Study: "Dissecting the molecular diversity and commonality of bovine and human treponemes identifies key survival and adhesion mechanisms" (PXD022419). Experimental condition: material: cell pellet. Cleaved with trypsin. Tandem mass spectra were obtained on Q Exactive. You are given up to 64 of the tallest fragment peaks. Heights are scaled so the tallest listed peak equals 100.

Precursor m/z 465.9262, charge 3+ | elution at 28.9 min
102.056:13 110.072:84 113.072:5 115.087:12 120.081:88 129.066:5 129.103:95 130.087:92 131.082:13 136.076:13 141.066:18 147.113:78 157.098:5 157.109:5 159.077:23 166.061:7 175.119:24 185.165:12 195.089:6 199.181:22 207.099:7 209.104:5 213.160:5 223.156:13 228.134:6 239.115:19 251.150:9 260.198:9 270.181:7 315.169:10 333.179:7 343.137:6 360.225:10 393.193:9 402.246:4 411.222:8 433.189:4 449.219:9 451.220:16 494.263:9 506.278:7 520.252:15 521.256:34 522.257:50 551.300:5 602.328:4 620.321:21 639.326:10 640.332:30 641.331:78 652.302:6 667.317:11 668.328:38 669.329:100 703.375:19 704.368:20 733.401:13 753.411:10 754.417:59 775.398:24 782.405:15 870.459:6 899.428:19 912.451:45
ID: TGVLLHANTEGGVK - fairly confident
Elemental formula: C60H102N18O20
Precursor mass error: +3.6 ppm
Share of listed intensity explained: 37%
From protein: DUF342 domain-containing protein (FUT82_06145, A0A0B7GQR1)
Position in protein: 264-277
Ion assignments:
* 102.056 = immonium E
* 110.072 = immonium H
* 129.103 = y1-H2O
* 130.087 = y1-NH3
* 131.082 = a2
* 141.066 = b2-H2O
* 147.113 = y1
* 159.077 = b2
* 270.181 = internal GVL
* 360.225 = y4
* 704.368 = y7
* 775.398 = y8
* 912.451 = y9
Apparently also in the isolation window: ADTHTHLNLSMR, charge 3, m/z 465.90; its peaks: y1 175.119, y3 393.193, y4 506.278, y5 620.321, y6 733.401, y7 870.459